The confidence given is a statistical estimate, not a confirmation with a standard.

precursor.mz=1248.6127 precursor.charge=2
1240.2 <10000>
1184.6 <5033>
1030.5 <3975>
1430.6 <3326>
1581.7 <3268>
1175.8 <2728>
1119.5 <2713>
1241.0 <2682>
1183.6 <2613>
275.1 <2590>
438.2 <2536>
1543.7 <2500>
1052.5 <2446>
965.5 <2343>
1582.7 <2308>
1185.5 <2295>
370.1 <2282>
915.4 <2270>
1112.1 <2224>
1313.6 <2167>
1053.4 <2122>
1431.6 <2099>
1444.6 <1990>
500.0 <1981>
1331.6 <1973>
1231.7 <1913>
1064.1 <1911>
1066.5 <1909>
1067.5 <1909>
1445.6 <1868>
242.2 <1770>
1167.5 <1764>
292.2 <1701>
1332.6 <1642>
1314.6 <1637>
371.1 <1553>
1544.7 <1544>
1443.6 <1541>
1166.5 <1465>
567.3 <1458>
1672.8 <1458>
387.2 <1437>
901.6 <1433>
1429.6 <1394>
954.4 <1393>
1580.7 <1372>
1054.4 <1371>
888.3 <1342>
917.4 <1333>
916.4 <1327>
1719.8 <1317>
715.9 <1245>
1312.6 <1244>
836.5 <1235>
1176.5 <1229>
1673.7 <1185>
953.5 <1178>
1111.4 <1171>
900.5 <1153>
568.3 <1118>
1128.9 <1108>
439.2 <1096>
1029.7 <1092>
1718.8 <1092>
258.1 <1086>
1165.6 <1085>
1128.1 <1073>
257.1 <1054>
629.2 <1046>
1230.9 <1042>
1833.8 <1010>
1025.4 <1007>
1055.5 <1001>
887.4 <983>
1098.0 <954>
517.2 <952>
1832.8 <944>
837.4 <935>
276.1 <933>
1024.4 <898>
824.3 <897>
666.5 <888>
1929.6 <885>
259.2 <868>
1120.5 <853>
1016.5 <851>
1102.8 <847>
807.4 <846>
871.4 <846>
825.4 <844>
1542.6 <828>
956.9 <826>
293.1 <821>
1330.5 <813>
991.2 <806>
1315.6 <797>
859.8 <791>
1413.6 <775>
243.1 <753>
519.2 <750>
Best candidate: LQQFFN(deam)HHMFVLEQEEYKK
ID confidence: likely
Neutral mass: 2495.211 Da
Peaks accounted for: 275.1 -> y2 +KK, 438.2 -> y3 +Y, 567.3 -> y4 +E, 824.3 -> y6 +QE, 953.5 -> y7 +E, 1066.5 -> y8 +L, 1165.6 -> y9 +V, 1312.6 -> y10 +F, 1443.6 -> y11 +M, 1580.7 -> y12 +H, 859.8 -> y13^2+ +H, 1832.8 -> y14 +N(deam), 1064.1 -> y16^2+ +FF, 1128.1 -> y17^2+ +Q, 242.2 -> b2 +LQ, 370.1 -> b3 +Q, 517.2 -> b4 +F, 916.4 -> b7 +FN(deam)H, 1053.4 -> b8 +H, 1184.6 -> b9 +M, 1331.6 -> b10 +F, 1430.6 -> b11 +V, 1543.7 -> b12 +L, 1672.8 -> b13 +E, 257.1 -> y2-18, 258.1 -> y2-17, 807.4 -> y6-17, 1313.6 -> b10-18, 1413.6 -> b11-17, 888.3 -> a7, 1025.4 -> a8, 1166.5 -> b9-18 or b18-18^2+, 1054.4 -> b8 13C, 1185.5 -> b9 13C, 1314.6 -> b10-18 13C, 1332.6 -> b10 13C, 1431.6 -> b11 13C, 1544.7 -> b12 13C, 1673.7 -> b13 13C, 1833.8 -> y14 13C

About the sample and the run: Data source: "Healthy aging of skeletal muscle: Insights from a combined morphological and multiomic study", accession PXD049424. Taxonomy: Homo sapiens. Label-free proteomic profiling of healthy human skeletal muscle biopsies from two groups, to describe molecular differences in muscle under physiological conditions. The proteomes of the two groups were compared as part of a combined morphological, transcriptomic and proteomic study. Conditions of this sample: material: skeletal muscle biopsy; clinical group: healthy (no neuromuscular disorder); extract: whole tissue protein lysate, tryptic digest. The digest was prepared with trypsin. Mass spectrometer Orbitrap Fusion Lumos, fragmentation HCD. Expect fragment mass errors of up to 0.5 m/z.